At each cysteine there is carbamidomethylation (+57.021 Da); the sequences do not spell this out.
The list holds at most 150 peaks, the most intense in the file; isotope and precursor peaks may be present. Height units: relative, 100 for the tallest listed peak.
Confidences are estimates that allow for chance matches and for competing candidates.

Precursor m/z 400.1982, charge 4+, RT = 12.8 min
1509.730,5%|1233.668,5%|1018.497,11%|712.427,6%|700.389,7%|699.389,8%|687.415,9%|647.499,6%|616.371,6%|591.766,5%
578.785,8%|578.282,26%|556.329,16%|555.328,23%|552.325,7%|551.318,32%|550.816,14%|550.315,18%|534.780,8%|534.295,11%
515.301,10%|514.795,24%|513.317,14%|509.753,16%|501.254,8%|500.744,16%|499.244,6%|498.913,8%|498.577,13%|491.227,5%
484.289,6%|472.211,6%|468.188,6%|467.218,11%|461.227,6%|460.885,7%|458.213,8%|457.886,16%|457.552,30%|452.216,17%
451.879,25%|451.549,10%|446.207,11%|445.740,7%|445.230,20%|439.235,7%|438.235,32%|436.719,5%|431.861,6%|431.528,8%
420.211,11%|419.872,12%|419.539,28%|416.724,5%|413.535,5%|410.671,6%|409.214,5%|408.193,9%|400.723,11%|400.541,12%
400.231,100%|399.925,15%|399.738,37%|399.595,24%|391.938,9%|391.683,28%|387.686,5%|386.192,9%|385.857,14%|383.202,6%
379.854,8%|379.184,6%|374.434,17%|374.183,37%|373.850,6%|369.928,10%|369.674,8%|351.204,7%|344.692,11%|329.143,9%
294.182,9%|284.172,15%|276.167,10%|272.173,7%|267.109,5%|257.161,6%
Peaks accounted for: 294.182 is y2, 351.204 is y3, 438.235 is y4, 551.318 is y5, 276.167 is y5^2, 344.692 is y6^2, 416.724 is y8^2, 445.230 is y9^2, 1018.497 is y10, 509.753 is y10^2, 578.282 is y11^2, 385.857 is y11^3, 419.539 is y12^3, 457.552 is y13^3, 534.295 is y5-NH3, 436.719 is y9-NH3^2, 500.744 is y10-H2O^2, 386.192 is y11^3 13C, 419.872 is y12^3 13C, 439.235 is y4 13C, 457.886 is y13^3 13C, 552.325 is y5 13C, 578.785 is y11^2 13C
Top hit: NINTHEGGSHLSGFK, 0.99
PTMs: none
Formula: C68H104N22O23
Precursor mass error: -0.5 ppm
Intensity explained: 31%
Bonds covered: 11 of 14
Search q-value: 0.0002
Termini: one end was not made by the enzyme

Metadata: Biological source: Myxococcus xanthus DK 1622. The peptides come from proteins digested with trypsin. Spectra were recorded on Orbitrap Exploris 480 using HCD fragmentation.